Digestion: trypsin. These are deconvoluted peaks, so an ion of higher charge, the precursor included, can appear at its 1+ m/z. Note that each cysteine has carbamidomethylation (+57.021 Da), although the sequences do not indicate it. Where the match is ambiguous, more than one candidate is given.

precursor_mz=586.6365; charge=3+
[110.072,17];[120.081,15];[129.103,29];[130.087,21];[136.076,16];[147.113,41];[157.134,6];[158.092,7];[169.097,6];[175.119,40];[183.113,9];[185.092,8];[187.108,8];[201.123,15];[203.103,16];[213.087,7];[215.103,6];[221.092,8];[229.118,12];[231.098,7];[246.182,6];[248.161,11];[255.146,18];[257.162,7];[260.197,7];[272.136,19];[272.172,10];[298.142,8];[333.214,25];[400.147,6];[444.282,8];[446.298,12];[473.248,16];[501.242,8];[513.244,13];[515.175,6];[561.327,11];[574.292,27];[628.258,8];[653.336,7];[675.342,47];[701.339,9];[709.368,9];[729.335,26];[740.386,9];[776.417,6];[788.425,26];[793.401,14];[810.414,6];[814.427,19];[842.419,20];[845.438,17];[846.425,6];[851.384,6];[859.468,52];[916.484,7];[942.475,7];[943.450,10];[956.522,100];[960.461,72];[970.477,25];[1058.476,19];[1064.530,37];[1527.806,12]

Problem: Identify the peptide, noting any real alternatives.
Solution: TENRPMIQITTSNPR
P(correct): 99%

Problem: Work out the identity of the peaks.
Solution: y1 (175.12), y2 (272.17), y4 (473.25), y5 (574.29), y6 (675.34), y7 (788.43), y8 (916.48), y13 (1527.81), b2 (231.10), b4 (501.24), b6 (729.34), b7 (842.42), b8 (970.48), y1-NH3 (158.09), y2-NH3 (255.15), b2-H2O (213.09), a2 (203.10), a6 (701.34), a7 (814.43)

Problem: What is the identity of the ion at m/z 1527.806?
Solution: m/z 1527.806 is y13: the last 13 residues (NRPMIQITTSNPR), charge 1+.